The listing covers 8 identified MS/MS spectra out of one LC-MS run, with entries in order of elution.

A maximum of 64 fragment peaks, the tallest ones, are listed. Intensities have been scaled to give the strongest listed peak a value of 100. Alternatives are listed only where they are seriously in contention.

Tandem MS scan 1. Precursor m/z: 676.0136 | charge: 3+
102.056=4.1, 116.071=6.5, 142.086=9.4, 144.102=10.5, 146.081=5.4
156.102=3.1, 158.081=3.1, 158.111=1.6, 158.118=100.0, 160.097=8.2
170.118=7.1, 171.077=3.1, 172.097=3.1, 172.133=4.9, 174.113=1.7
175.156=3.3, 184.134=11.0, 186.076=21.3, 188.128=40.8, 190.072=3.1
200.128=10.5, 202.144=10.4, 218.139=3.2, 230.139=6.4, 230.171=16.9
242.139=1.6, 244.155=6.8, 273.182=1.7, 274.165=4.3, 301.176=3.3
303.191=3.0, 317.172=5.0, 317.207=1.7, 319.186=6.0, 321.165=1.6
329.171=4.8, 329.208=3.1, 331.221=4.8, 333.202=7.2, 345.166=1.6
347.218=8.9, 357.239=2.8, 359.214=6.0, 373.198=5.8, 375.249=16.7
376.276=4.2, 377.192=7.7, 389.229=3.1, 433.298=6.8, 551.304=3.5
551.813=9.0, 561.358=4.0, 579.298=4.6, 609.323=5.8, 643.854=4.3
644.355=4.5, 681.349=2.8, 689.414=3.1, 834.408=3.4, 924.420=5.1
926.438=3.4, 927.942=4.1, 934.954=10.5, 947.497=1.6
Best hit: (tmt)-EGYTEDREQQQGK(tmt) (90%)
Fragment ions: {"y1": 376.28, "y2": 433.30, "y3": 561.36, "y4": 689.41, "y7^2": 551.81, "y8^2": 609.32, "y12^2": 834.41, "b1": 359.21, "b3": 579.30, "b6": 924.42, "a1": 331.22, "a3": 551.30, "Imm-E": 102.06, "intact tag": 230.17}

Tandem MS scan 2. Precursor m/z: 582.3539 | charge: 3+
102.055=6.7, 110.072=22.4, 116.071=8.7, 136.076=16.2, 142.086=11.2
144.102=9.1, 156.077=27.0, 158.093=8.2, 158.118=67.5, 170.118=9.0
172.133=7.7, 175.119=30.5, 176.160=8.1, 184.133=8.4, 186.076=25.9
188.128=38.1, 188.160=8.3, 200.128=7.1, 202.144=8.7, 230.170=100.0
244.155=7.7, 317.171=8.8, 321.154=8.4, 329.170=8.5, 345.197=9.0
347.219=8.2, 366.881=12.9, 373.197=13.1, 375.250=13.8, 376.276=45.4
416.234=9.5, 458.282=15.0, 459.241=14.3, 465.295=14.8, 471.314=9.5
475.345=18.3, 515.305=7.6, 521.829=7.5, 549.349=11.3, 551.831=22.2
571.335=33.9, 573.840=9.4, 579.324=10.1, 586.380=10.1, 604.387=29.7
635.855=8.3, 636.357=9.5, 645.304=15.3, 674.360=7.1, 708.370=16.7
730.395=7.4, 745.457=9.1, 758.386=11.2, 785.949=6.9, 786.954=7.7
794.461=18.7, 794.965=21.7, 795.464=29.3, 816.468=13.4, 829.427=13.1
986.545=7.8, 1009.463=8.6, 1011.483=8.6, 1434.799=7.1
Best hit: (tmt)-K(succ)K(tmt)NPDEVK(tmt) (90%)
Fragment ions: {"y1": 376.28, "y2": 475.35, "y3": 604.39, "y5": 816.47, "b1": 458.28, "b3^2": 465.30, "b5^2": 571.34, "b6^2": 635.86, "y3-18": 586.38, "Imm-E": 102.06, "intact tag": 230.17, "b6^2 13C": 636.36}

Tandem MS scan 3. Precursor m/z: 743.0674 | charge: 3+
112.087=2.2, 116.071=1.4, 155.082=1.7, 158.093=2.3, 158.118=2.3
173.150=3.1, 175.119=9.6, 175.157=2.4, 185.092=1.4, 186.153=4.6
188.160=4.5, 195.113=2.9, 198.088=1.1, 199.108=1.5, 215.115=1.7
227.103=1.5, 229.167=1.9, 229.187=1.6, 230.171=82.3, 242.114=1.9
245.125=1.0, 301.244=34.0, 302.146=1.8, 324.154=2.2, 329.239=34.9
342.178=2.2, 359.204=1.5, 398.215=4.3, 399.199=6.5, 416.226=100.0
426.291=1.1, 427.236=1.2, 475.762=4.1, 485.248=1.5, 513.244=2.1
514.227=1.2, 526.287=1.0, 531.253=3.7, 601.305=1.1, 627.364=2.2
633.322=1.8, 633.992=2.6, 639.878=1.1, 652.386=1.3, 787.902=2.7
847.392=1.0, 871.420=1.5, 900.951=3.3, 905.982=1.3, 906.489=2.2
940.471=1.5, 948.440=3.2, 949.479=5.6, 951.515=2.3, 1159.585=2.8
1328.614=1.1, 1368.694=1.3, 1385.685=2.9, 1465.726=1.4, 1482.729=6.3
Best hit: (tmt)-VPPEGPK(tmt)DTASSAN(deam)GPSR with an M+1 precursor (85%)
Fragment ions: {"y1": 175.12, "y3": 359.20, "y4": 416.23, "y5": 531.25, "y9": 847.39, "y10": 948.44, "y14^2": 787.90, "y16^2": 900.95, "y17^2": 949.48, "y17^3": 633.32, "b1": 329.24, "b2": 426.29, "b4": 652.39, "b8^2": 639.88, "b14^2": 905.98, "y1-17": 158.09, "y2-17": 245.13, "y3-17": 342.18, "y4-18": 398.22, "y4-17": 399.20, "y5-18": 513.24, "y5-17": 514.23, "y17-18^2": 940.47, "a1": 301.24, "int GP": 155.08, "int PS": 185.09, "int PP": 195.11, "int PE-28": 199.11, "int PE": 227.10, "int GPS": 242.11, "int PPE": 324.15, "int GPK(tmt)D": 627.36, "Imm-R-17": 112.09, "intact tag": 230.17, "b14^2 13C": 906.49}

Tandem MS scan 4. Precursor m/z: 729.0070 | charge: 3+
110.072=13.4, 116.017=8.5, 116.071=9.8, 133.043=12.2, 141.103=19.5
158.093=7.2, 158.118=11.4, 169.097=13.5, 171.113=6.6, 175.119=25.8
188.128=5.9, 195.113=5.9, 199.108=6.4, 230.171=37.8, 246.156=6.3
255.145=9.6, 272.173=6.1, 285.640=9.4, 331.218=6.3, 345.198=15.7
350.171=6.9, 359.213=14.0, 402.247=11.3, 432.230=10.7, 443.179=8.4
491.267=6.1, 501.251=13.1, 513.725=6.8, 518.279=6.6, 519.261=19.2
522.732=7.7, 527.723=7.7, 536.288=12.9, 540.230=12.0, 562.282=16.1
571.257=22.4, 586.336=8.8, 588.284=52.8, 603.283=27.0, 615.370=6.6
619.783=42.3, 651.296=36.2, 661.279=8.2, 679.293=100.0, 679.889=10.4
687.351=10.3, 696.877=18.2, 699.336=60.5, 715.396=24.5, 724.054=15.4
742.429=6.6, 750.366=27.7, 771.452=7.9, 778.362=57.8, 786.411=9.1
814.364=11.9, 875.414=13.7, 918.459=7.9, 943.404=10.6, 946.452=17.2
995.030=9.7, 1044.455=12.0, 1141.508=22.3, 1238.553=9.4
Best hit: (tmt)-DSSC(cam)VPAPPTEDHC(cam)GVAR with an M+1 precursor (99%)
Fragment ions: {"y1": 175.12, "y2": 246.16, "y4": 402.25, "y5": 562.28, "y6": 699.34, "y6^2": 350.17, "y7": 814.36, "y8": 943.40, "y9": 1044.46, "y9^2": 522.73, "y10": 1141.51, "y10^2": 571.26, "y11": 1238.55, "y11^2": 619.78, "b1": 345.20, "b2": 432.23, "b3": 519.26, "b4": 679.29, "b5": 778.36, "b6": 875.41, "b7": 946.45, "y1-17": 158.09, "y9-18^2": 513.73, "b3-18": 501.25, "b4-18": 661.28, "a3": 491.27, "a4": 651.30, "a5": 750.37, "a7": 918.46, "int PA-28": 141.10, "int PA": 169.10, "int VA": 171.11, "int PP": 195.11, "int PT": 199.11, "int PTED": 443.18, "int PPTED": 540.23, "Imm-H": 110.07, "Imm-C(cam)": 133.04, "intact tag": 230.17}

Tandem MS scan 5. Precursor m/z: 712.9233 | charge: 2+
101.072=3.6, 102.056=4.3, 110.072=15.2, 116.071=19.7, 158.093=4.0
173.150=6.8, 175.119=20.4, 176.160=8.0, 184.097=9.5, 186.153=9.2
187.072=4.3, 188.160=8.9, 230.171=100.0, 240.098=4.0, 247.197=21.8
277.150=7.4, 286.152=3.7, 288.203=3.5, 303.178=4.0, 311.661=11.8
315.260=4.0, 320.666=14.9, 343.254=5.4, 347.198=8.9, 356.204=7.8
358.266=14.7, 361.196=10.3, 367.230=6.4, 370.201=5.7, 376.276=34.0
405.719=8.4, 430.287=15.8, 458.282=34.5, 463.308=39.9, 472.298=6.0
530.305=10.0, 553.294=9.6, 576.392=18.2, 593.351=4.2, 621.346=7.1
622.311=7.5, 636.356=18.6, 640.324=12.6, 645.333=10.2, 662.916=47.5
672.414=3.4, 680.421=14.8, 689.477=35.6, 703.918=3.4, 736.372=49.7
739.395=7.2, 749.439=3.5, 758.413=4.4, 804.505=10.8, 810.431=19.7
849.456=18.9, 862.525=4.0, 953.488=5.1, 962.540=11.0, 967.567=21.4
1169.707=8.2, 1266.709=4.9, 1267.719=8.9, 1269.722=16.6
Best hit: (tmt)-K(succ)YDIISK(tmt) (90%)
Fragment ions: {"y1": 376.28, "y2": 463.31, "y3": 576.39, "y4": 689.48, "y5": 804.51, "y6": 967.57, "b1": 458.28, "b2": 621.35, "b3": 736.37, "b4": 849.46, "b5": 962.54, "y1-18": 358.27, "a1": 430.29, "a2": 593.35, "prec-18^2": 703.92, "intact tag": 230.17}

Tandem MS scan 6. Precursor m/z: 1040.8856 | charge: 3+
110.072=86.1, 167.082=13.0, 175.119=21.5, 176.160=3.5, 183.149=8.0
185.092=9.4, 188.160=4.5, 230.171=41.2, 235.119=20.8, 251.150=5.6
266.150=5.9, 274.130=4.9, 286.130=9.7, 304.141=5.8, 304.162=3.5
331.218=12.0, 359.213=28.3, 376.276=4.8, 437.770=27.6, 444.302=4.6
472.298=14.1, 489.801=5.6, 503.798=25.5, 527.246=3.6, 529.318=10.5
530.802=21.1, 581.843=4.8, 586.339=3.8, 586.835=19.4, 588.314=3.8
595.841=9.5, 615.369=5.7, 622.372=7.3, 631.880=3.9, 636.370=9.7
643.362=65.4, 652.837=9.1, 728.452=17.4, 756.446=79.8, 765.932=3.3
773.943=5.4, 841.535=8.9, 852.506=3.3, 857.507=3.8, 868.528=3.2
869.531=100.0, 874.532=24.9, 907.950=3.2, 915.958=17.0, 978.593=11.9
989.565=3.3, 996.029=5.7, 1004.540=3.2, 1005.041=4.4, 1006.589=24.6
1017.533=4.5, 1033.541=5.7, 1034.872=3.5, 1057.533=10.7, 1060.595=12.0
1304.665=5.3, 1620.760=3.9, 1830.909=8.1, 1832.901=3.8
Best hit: (tmt)-EIGNLLHPSVPISNDEDADNK(tmt)VER with an M+1 precursor (99%)
Fragment ions: {"y1": 175.12, "y2": 304.16, "y5": 874.53, "y5^2": 437.77, "y6": 989.57, "y7": 1060.60, "y7^2": 530.80, "y8^2": 588.31, "y9": 1304.67, "y9^2": 652.84, "y12": 1620.76, "y14": 1830.91, "y14^2": 915.96, "y17^2": 1057.53, "b1": 359.21, "b2": 472.30, "b3": 529.32, "b4": 643.36, "b5": 756.45, "b6": 869.53, "b7": 1006.59, "b7^2": 503.80, "b9^2": 595.84, "y5-17": 857.51, "b6-17": 852.51, "b9-18^2": 586.84, "b10-18^2": 636.37, "a1": 331.22, "a2": 444.30, "a4": 615.37, "a5": 728.45, "a6": 841.54, "a7": 978.59, "prec-17^3": 1034.87, "int PS-18": 167.08, "int PS": 185.09, "int HP": 235.12, "int LH": 251.15, "int PISND": 527.25, "Imm-H": 110.07, "intact tag": 230.17}

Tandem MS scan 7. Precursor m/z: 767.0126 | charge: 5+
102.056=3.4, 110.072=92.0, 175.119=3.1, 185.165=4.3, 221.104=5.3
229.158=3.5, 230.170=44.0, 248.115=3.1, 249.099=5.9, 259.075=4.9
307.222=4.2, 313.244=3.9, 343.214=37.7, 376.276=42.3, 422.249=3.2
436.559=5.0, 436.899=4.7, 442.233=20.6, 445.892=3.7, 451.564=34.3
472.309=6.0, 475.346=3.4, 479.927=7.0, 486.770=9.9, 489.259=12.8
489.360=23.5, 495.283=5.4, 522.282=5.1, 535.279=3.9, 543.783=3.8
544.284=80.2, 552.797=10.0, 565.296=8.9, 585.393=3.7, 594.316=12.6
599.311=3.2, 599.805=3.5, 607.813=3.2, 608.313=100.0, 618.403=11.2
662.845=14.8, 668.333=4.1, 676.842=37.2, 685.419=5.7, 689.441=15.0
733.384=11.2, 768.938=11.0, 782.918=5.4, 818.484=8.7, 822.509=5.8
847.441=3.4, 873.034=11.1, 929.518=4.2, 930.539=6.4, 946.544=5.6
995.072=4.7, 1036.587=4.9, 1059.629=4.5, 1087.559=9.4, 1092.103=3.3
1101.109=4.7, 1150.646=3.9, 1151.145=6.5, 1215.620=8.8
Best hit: (tmt)-ARLDSAEDQHLVEM(ox)EDTLNK(tmt)LQEAEIK(tmt) with an M+2 precursor (99%)
Fragment ions: {"y1": 376.28, "y2": 489.36, "y3": 618.40, "y4": 689.44, "y5": 818.48, "y6": 946.54, "y7": 1059.63, "y10^2": 822.51, "y11^2": 873.03, "y12^2": 930.54, "y13^2": 995.07, "b2^2": 229.16, "b4": 685.42, "b4^2": 343.21, "b6^2": 422.25, "b7^2": 486.77, "b8": 1087.56, "b8^2": 544.28, "b9": 1215.62, "b9^2": 608.31, "b10^2": 676.84, "b10^3": 451.56, "b11^2": 733.38, "b11^3": 489.26, "b12^2": 782.92, "b12^3": 522.28, "b13^2": 847.44, "b13^3": 565.30, "y6-17": 929.52, "b8-18^2": 535.28, "b9-18^2": 599.31, "b9-17^2": 599.81, "b10-17^2": 668.33, "int LQEA": 442.23, "int NK(tmt)": 472.31, "int LNK(tmt)": 585.39, "Imm-E": 102.06, "Imm-H": 110.07, "intact tag": 230.17}

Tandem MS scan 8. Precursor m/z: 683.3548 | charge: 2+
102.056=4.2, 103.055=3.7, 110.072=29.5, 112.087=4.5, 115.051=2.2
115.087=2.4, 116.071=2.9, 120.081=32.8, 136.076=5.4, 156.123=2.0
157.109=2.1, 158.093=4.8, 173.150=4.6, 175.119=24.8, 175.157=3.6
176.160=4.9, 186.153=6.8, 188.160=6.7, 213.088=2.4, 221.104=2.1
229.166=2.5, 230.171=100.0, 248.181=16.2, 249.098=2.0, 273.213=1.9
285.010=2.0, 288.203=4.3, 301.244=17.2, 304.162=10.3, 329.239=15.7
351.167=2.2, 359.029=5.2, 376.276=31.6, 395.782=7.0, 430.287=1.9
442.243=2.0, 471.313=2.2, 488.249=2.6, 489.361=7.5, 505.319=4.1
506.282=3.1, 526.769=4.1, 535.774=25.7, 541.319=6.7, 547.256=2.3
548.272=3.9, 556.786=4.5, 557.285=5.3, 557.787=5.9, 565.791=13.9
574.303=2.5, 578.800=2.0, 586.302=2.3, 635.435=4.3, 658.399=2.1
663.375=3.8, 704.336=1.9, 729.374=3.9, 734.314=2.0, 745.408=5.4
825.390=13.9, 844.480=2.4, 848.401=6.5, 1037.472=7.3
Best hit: (tmt)-VPDFGVW(diox)ER (90%)
Fragment ions: {"y1": 175.12, "y2": 304.16, "y6": 825.39, "y8": 1037.47, "b1": 329.24, "b3": 541.32, "b5": 745.41, "b6": 844.48, "y1-18": 157.11, "y1-17": 158.09, "a1": 301.24, "int PDFGVW(diox)": 734.31, "Imm-E": 102.06, "Imm-R-17": 112.09, "Imm-F": 120.08, "intact tag": 230.17}

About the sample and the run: Sampled organism(s): Mus musculus. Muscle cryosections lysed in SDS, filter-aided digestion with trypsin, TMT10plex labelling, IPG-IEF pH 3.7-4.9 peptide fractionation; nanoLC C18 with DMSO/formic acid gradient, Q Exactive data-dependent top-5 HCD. Experimental condition: strain: C57BL/6 background; material: tibialis anterior muscle; health: mixed: healthy and Duchenne muscular dystrophy models; time: 16 weeks of age; multiplexed genotypes: wild type, mdx, mdx52 (3 mice each); fraction: IEF fraction 39. The proteins were cleaved with trypsin. Data were collected with HCD fragmentation on Q Exactive.